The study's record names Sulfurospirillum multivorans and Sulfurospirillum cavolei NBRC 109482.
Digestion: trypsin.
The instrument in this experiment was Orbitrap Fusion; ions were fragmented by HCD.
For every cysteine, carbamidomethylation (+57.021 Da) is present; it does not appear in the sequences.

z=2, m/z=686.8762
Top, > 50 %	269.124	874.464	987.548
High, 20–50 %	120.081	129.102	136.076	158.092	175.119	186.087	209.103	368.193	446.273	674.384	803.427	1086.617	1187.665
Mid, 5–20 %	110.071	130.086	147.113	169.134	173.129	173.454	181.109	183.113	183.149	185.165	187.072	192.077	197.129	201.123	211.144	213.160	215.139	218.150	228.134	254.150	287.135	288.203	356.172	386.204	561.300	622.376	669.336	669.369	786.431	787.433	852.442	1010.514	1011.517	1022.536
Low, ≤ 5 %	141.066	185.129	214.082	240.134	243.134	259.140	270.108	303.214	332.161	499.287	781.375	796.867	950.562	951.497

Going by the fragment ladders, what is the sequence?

The precursor, m/z 686.8762 with charge state 2+, has neutral mass 1371.738 Da.

In the y series, reading runs from the C-terminus and begins at water plus a proton (19.018):
y1 175.119: +156.101 = R
y2 288.203: +113.084 = L/I
y4 446.273: +158.070 = tentatively A + S, or G + T, order unknown
y5 561.300: +115.027 = D
y6 674.384: +113.084 = L/I
y7 803.427: +129.043 = E
y8 874.464: +71.037 = A
y9 987.548: +113.084 = L/I
y10 1086.617: +99.069 = V
y11 1187.665: +101.048 = T
From the end of the y ladder to the whole peptide (MH+): 185.08 = tentatively A + N, or G + Q, order unknown

b series, reading in from the N-terminus, initial value a proton (1.007):
b2 186.087: +185.080 = tentatively A + N, or G + Q, order unknown
b3 287.135: +101.048 = T
b4 386.204: +99.069 = V
b5 499.287: +113.083 = L/I

So far the sequence reads {185.080}TVLAELD{158.070}LR, with masses in place of the unread parts. L stands for leucine or isoleucine, which have the same mass.

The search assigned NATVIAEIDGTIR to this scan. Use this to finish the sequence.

185.080 = NA (calculated 185.080)
158.070 = GT (calculated 158.069)
Calculated mass 1371.736 Da; observed 1371.738 Da.

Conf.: almost certain, 99%
Fragment assignments:
m/z 158.09: a2
m/z 173.13: internal-TV-CO
m/z 175.12: y1
m/z 183.11: internal-TV-H2O
m/z 185.13: internal-IA
m/z 185.17: internal-VI-CO
m/z 186.09: b2
m/z 197.13: internal-TI-H2O
m/z 201.12: internal-TV
m/z 213.16: internal-VI
m/z 215.14: internal-TI
m/z 243.13: internal-EI
m/z 259.14: a3
m/z 269.12: b3-H2O
m/z 270.11: b3-NH3
m/z 287.14: b3
m/z 288.20: y2
m/z 368.19: b4-H2O
m/z 386.20: b4
m/z 446.27: y4
m/z 499.29: b5
m/z 561.30: y5
m/z 674.38: y6
m/z 803.43: y7
m/z 874.46: y8
m/z 987.55: y9
m/z 1086.62: y10
m/z 1187.67: y11